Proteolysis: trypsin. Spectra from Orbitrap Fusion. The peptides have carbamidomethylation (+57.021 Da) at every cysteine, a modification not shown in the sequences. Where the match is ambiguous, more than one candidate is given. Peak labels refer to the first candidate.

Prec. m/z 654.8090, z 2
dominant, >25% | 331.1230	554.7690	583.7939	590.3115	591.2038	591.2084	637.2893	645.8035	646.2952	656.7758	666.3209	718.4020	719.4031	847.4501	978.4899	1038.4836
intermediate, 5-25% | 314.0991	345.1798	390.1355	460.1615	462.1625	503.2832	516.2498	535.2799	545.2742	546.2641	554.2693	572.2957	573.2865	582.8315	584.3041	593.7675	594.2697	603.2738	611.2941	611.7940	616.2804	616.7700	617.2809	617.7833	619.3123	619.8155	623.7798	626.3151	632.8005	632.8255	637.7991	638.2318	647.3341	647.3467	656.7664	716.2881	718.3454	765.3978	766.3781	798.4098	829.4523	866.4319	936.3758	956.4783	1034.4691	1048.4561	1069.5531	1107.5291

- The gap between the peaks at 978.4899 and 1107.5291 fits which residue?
  Gap 129.0392: glutamate (E), residue mass 129.0426.

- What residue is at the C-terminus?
  Residue: lysine (K).

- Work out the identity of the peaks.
  503.2832 -> y4+, 590.3115 -> y5+, 718.4020 -> y6+, 847.4501 -> y7+, 978.4899 -> y8+, 1107.5291 -> y9+, 554.2693 -> y9++, 611.2941 -> y10++, 331.1230 -> b3+, 462.1625 -> b4+, 591.2084 -> b5+, 1048.4561 -> b9+, 572.2957 -> y5-H2O+, 573.2865 -> y5-NH3+, 314.0991 -> b3-NH3+, 645.8035 -> parent-H2O++, 646.2952 -> parent-NH3++

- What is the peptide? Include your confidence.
  SNEMEKSELNK
Confidence: firm, 99%
Further peaks fit a co-eluting peptide: AAKGDTVMATSTR, 2+, precursor 654.83. Ions: 535.2799 -> y5+, 666.3209 -> y6+, 866.4319 -> y8+, 1038.4836 -> y10+